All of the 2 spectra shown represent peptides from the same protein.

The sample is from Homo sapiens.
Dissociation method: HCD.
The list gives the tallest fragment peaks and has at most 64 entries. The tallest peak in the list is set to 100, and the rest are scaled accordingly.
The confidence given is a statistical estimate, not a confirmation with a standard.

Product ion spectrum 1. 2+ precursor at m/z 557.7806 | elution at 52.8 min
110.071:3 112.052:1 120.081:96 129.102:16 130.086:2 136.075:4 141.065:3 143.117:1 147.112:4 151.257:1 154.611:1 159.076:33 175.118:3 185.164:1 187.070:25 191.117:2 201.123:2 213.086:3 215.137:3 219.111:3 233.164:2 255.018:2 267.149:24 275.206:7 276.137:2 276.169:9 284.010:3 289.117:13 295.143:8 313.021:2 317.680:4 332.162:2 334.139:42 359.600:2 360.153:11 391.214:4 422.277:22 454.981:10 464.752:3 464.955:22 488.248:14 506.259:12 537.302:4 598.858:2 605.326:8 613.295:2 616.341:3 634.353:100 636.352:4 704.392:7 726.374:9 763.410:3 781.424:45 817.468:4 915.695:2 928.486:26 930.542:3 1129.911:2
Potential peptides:
1. DAFFPDFKK, near certain
Assignments:
* 120.081 = imm. F
* 129.102 = y1-H2O
* 130.086 = y1-NH3
* 147.112 = y1
* 159.076 = a2
* 187.070 = b2
* 191.117 = int AF-CO
* 213.086 = int PD
* 219.111 = int AF
* 267.149 = int FF-CO
* 275.206 = y2
* 276.169 = int FK
* 295.143 = int FF
* 317.680 = y5++
* 334.139 = b3
* 360.153 = int FPD
* 391.214 = y6++
* 422.277 = y3
* 464.752 = y7++
* 488.248 = int PDFK
* 537.302 = y4
* 616.341 = y5-H2O
* 634.353 = y5
* 763.410 = y6-H2O
* 781.424 = y6
* 928.486 = y7

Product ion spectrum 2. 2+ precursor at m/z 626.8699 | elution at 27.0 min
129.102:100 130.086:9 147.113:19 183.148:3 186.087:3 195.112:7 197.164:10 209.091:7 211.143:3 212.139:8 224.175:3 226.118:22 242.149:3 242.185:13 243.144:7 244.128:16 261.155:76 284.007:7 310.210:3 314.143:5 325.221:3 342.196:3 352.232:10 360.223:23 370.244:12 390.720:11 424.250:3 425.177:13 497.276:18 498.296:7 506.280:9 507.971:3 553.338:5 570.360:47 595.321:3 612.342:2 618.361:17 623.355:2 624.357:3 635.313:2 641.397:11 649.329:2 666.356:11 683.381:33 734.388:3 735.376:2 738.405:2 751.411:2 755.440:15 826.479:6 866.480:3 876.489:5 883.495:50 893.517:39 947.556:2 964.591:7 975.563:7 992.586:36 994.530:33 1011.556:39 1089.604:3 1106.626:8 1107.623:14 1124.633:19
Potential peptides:
1. KIQGANAPLVNK, near certain
Assignments:
* 129.102 = y1-H2O
* 130.086 = y1-NH3
* 147.113 = y1
* 183.148 = int PL-CO
* 186.087 = int QG
* 211.143 = int PL
* 224.175 = b2-H2O
* 242.149 = int IQ
* 242.185 = b2
* 243.144 = y2-H2O
* 244.128 = y2-NH3
* 261.155 = y2
* 310.210 = int PLV
* 314.143 = int GANA
* 342.196 = b7++
* 352.232 = b3-H2O
* 360.223 = y3
* 370.244 = b3
* 390.720 = b8++
* 498.296 = b5
* 506.280 = y10++
* 553.338 = y5-NH3
* 570.360 = y5
* 595.321 = b6-NH3
* 612.342 = b6
* 618.361 = prec-NH3++
* 641.397 = y6
* 666.356 = b7-NH3
* 683.381 = b7
* 738.405 = y7-NH3
* 755.440 = y7
* 826.479 = y8
* 866.480 = y9-NH3
* 876.489 = b9-NH3
* 883.495 = y9
* 893.517 = b9
* 964.591 = a10
* 975.563 = b10-NH3
* 992.586 = b10
* 994.530 = y10-NH3
* 1011.556 = y10
* 1089.604 = b11-NH3
* 1106.626 = b11
* 1107.623 = y11-NH3
* 1124.633 = y11

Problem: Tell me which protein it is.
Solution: Thioredoxin domain-containing protein 3 (NME8, Q8N427).

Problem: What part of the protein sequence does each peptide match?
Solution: KIQGANAPLVNK (97-108), DAFFPDFKK (301-309).

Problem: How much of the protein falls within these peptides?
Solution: That is 21 of 588 residues, so 4%.